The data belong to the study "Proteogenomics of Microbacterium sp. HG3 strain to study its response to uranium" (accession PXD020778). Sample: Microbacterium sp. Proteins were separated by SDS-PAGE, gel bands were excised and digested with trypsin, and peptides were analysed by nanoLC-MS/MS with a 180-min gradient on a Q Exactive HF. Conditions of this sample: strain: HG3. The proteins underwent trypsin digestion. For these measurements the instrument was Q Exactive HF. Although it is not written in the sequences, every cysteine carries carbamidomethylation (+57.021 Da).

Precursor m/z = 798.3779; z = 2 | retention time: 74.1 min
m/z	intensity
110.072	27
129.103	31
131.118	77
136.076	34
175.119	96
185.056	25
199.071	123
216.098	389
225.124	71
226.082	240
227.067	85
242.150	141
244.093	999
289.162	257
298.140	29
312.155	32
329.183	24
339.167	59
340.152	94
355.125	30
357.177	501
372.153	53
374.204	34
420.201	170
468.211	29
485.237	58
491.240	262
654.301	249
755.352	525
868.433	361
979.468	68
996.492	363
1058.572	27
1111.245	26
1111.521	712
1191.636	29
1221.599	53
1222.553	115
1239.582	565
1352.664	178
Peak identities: 175.12 y1; 289.16 y3; 420.20 y4; 491.24 y5; 654.30 y6; 755.35 y7; 868.43 y8; 996.49 y9; 1111.52 y10; 1239.58 y11; 1352.66 y12; 244.09 b2; 357.18 b3; 485.24 b4; 979.47 y9-17; 1222.55 y11-17; 226.08 b2-18; 227.07 b2-17; 339.17 b3-18; 340.15 b3-17; 468.21 b4-17; 216.10 a2; 329.18 a3; 242.15 internal LQ; 372.15 internal QDQ; 136.08 imm Y
Plausible peptides:
- NELQDQLTYAMGGR - 99%
Modified residues: none | Elemental formula: C66H106N20O24S | Calculated mass: 1594.7410 Da | Mass error: +0.2 ppm | Precursor neutral mass: 1594.741 Da | Order taken from the database: N1-E2